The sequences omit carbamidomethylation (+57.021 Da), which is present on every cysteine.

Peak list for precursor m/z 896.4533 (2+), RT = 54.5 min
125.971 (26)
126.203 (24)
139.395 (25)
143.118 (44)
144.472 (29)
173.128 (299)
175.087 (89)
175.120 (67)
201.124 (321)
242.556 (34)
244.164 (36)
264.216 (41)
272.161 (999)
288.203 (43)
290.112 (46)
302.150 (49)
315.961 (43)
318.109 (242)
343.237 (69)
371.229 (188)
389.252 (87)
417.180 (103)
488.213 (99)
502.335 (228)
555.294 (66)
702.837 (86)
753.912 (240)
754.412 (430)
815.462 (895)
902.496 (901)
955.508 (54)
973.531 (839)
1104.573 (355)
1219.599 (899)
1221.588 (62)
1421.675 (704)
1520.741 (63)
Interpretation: SIAVW(ox)DMASPTDITLR
ID confidence: confident, 99%
Modifications: oxidation on W5 | Theoretical neutral mass: 1790.8873 Da | Precursor mass error: +2.7 ppm | Backbone bonds with an ion: 12 of 15 | Protein's organism: Homo sapiens | Stretches of unproven order: S1-I2, P10-D12
Interpreted peaks: a2 = 173.128, y1 = 175.120, b2 = 201.124, a3 = 244.164, b3 = 272.161, y2 = 288.203, internal W(ox)D-CO = 290.112, internal VW(ox) = 302.150, internal W(ox)D = 318.109, a4 = 343.237, b4 = 371.229, y3 = 389.252, internal VW(ox)D = 417.180, internal AVW(ox)D = 488.213, y4 = 502.335, b5-H2O = 555.294, y7 = 815.462, y8 = 902.496, y9 = 973.531, y10 = 1104.573, y11 = 1219.599, y12 = 1421.675, y13 = 1520.741

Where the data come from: Species: Homo sapiens. The sample was digested using trypsin. The fragmentation method was HCD.